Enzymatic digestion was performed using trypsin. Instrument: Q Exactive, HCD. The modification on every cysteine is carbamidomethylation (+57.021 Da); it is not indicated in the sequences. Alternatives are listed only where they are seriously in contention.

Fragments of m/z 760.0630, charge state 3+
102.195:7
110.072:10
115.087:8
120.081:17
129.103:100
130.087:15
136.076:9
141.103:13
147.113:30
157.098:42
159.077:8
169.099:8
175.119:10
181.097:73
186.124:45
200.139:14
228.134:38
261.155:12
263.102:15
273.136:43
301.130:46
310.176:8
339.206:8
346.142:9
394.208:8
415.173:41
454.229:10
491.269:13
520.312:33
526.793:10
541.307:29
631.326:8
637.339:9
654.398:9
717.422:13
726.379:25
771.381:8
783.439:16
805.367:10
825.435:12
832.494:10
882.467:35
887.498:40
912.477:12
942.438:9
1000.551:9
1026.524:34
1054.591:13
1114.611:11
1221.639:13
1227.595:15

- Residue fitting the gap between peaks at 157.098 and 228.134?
  Difference 71.036, in line with alanine (A) (residue mass 71.037).

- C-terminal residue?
  Lysine (K).

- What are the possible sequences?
  [Carbamyl]-LASEAKPAAVAAENEEIGSHIK (fairly high)

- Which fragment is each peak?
  110.072  immonium H
129.103  a1
130.087  y1-17
147.113  y1
157.098  b1
200.139  a2
228.134  b2
339.206  int. PAAV
491.269  b10^2
526.793  b11^2
541.307  y5
654.398  y6
783.439  y7
882.467  b9
912.477  y8
1026.524  y9

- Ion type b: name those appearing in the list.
  b1, b2, b9, b10 and b11.

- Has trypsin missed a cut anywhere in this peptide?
  Missed cleavages: none.

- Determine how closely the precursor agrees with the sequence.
  m/z (calc) = 760.0606; error = +3.1 ppm.